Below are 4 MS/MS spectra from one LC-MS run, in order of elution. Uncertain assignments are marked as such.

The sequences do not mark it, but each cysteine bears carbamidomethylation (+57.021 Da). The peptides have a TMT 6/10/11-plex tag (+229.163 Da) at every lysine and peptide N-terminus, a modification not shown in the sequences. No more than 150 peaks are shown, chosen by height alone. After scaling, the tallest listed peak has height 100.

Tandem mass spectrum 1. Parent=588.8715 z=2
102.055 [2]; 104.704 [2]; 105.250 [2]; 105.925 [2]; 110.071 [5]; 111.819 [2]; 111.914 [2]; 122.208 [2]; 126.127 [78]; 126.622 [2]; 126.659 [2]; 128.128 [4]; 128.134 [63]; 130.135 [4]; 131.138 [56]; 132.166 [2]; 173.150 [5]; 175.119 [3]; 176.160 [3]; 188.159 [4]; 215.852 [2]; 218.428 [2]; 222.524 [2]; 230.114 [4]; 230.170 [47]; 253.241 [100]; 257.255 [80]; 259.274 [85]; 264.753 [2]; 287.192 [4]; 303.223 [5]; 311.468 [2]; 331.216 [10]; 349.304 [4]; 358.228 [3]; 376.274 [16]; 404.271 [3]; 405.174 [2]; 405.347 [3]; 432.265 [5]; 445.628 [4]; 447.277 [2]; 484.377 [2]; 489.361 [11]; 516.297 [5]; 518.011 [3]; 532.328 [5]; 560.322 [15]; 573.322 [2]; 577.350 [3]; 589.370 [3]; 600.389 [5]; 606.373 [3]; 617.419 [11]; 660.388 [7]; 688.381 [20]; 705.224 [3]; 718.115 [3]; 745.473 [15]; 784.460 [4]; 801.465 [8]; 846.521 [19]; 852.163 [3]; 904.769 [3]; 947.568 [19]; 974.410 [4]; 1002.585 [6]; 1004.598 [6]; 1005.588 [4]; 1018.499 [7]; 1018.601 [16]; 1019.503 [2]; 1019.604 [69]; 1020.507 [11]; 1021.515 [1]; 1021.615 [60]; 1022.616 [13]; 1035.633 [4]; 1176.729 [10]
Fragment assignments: no ion series assigned
Candidate peptides: none found
Measured neutral mass: 1175.728 Da

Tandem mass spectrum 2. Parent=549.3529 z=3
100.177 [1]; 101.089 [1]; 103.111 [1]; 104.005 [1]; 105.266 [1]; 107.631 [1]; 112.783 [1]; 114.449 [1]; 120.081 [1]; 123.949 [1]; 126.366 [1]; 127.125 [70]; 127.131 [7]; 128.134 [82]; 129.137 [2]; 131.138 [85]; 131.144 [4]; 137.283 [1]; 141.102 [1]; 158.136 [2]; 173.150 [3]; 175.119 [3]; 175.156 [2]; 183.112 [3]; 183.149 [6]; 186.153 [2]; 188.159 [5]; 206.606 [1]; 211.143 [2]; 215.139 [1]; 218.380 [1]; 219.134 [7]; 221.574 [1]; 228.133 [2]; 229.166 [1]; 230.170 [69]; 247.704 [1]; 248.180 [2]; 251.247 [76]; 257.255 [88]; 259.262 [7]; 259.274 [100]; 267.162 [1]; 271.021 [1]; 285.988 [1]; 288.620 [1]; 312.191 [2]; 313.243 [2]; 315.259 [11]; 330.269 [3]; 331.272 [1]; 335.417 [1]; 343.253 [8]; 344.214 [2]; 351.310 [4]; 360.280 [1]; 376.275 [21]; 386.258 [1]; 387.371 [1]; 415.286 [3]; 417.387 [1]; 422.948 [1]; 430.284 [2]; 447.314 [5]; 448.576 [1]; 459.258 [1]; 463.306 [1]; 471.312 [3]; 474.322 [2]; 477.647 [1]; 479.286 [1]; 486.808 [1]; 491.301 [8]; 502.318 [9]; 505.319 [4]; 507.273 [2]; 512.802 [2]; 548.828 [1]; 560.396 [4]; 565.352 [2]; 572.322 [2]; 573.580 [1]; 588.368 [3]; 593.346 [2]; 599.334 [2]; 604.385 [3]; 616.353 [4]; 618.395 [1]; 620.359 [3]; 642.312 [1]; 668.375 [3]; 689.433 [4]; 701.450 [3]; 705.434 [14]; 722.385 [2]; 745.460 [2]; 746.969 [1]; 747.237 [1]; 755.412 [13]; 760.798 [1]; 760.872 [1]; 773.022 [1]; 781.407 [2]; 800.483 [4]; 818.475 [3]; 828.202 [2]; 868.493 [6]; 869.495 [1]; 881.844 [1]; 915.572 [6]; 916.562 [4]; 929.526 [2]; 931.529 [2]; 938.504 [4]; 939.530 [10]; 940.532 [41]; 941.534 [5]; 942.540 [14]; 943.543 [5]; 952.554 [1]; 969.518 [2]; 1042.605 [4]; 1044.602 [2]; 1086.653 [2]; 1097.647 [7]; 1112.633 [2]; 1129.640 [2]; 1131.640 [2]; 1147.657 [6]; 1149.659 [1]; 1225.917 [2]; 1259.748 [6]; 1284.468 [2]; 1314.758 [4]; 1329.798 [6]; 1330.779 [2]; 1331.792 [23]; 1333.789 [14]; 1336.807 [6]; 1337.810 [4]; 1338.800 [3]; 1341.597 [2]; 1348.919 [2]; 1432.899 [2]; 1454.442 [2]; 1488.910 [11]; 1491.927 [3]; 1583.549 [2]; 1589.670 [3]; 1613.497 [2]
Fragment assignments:
- y(1), 376.275
- y(2), 447.314
- y(3), 560.396
- y(4), 689.433
- y(5), 818.475
- y(6)++, 588.368
- b(1), 343.253
- b(2), 471.312
- b(5), 1086.653
- y(2)-NH3, 430.284
- a(1), 315.259
- whole tag, 230.170
- reporter, 127.125
- reporter, 127.131
- reporter, 128.134
- reporter, 129.137
- reporter, 131.138
- reporter, 131.144
Candidate peptides: {"IQKEEIAK": "very likely, 90%"}
Theoretical neutral mass: 1645.0383 Da | Mass error: -0.9 ppm | Backbone bonds with an ion: 7 of 7 | Protein match: Alpha/beta hydrolase fold-3 domain-containing protein (MGAL_10B028443, A0A8B6FEK5) | Measured neutral mass: 1645.037 Da | Residues whose order the peaks leave open: none

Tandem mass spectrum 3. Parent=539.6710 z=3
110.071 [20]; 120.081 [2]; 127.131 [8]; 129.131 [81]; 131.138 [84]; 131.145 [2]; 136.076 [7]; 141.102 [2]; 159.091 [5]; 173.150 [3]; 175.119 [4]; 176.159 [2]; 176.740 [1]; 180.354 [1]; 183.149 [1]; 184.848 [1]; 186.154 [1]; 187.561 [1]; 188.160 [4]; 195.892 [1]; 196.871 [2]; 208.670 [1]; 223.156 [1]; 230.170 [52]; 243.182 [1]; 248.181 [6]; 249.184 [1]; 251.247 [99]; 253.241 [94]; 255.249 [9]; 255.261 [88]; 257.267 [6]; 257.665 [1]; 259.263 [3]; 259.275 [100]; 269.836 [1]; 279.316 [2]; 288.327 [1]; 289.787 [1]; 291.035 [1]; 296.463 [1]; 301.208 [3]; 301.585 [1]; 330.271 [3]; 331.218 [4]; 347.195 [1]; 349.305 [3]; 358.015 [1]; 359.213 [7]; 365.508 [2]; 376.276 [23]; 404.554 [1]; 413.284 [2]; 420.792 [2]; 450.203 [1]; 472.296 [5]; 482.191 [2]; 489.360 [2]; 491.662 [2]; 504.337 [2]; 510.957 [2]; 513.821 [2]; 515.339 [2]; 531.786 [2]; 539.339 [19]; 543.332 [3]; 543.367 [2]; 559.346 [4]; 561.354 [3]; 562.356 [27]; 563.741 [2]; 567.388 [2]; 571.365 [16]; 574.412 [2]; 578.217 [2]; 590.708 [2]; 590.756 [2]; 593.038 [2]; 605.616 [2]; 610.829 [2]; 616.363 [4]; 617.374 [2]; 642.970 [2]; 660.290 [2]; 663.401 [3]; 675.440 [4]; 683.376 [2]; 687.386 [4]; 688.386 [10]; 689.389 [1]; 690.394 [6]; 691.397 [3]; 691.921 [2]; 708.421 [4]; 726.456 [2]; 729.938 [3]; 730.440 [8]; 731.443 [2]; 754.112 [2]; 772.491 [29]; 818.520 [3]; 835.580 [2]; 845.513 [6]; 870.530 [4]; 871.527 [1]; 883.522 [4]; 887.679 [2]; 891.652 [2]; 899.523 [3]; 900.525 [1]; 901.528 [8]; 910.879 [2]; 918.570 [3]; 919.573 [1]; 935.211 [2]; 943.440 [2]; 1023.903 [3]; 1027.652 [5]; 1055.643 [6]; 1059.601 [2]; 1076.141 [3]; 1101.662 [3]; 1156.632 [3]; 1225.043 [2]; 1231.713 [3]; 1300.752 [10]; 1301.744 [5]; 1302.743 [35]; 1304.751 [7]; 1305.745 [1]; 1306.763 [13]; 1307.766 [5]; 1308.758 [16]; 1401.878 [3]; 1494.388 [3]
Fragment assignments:
- y(1), 376.276
- y(2), 562.356
- y(3), 675.440
- y(4), 772.491
- y(5), 901.528
- b(1), 359.213
- b(3), 845.513
- b(5), 1055.643
- y(5)-H2O, 883.522
- a(1), 331.218
- a(5), 1027.652
- W immonium, 159.091
- whole tag, 230.170
- reporter, 127.131
- reporter, 129.131
- reporter, 131.138
- reporter, 131.145
Candidate peptides: {"EKEPLWK": "very likely, 90%"}
Theoretical neutral mass: 1615.9906 Da | Mass error: +0.3 ppm | Backbone bonds with an ion: 6 of 6 | Protein match: MORN repeat-containing protein 3 (MGAL_10B066686, A0A8B6D6L8) | Measured neutral mass: 1615.991 Da | Residues whose order the peaks leave open: none

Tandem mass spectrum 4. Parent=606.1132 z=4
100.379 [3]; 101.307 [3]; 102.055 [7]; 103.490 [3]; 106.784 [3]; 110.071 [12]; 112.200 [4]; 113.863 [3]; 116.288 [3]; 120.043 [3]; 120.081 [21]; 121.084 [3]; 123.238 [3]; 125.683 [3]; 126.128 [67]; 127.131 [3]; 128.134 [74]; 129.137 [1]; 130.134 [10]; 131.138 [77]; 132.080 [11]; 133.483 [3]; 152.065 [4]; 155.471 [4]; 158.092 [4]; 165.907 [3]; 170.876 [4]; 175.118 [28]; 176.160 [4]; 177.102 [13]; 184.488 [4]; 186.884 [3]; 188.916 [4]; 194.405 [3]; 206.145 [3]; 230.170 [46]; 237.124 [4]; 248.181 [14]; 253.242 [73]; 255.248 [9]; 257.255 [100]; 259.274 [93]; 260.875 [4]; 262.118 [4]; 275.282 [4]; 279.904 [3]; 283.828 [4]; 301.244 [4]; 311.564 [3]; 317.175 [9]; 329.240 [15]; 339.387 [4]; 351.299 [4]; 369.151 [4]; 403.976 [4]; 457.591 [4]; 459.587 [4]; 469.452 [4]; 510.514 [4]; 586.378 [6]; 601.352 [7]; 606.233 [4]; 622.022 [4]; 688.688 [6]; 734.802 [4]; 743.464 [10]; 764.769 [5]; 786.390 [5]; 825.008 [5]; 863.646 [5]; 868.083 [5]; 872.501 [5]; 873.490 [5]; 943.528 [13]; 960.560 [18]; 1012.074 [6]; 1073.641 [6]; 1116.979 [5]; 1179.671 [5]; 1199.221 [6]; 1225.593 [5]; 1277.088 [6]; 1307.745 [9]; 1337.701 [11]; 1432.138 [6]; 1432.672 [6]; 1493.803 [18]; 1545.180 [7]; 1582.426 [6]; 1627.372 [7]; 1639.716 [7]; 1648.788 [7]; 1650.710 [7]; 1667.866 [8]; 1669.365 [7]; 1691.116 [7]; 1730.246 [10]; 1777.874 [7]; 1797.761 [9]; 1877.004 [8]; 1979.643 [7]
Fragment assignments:
- y(1), 175.118
- y(6), 960.560
- y(7), 1073.641
- y(9), 1307.745
- y(11), 1493.803
- b(1), 329.240
- b(7)++, 601.352
- y(1)-NH3, 158.092
- y(4)-NH3, 743.464
- y(5)-NH3, 872.501
- y(6)-NH3, 943.528
- a(1), 301.244
- E immonium, 102.055
- F immonium, 120.081
- whole tag, 230.170
- reporter, 126.128
- reporter, 127.131
- reporter, 128.134
- reporter, 129.137
- reporter, 130.134
- reporter, 131.138
- F immonium isotope, 121.084
Candidate peptides: {"VLEKGESFIAEEVKR": "very likely, 95%"}
Theoretical neutral mass: 2420.4247 Da | Mass error: -0.4 ppm | Backbone bonds with an ion: 7 of 14 | Protein match: Endoplasmic reticulum resident protein 29 (MGAL_10B002933, A0A8B6FHR2) | Measured neutral mass: 2420.424 Da | Residues whose order the peaks leave open: L2-K4, G5-E6, A10-K14

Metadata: Organism: Mytilus galloprovincialis. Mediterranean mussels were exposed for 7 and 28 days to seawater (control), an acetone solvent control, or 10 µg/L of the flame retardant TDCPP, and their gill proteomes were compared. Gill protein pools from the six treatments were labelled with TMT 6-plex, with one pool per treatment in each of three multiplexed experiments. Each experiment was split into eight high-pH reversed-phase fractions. Gill proteins extracted in urea/thiourea/CHAPS, pooled (4 gills), acetone-precipitated, reduced, alkylated, trypsin-digested, TMT6plex-labelled, high-pH reversed-phase fractionated (8 fractions); nanoLC-MS/MS on an LTQ Orbitrap Elite. Proteins were proteolysed with trypsin. The experiment used LTQ Orbitrap Elite as its mass spectrometer.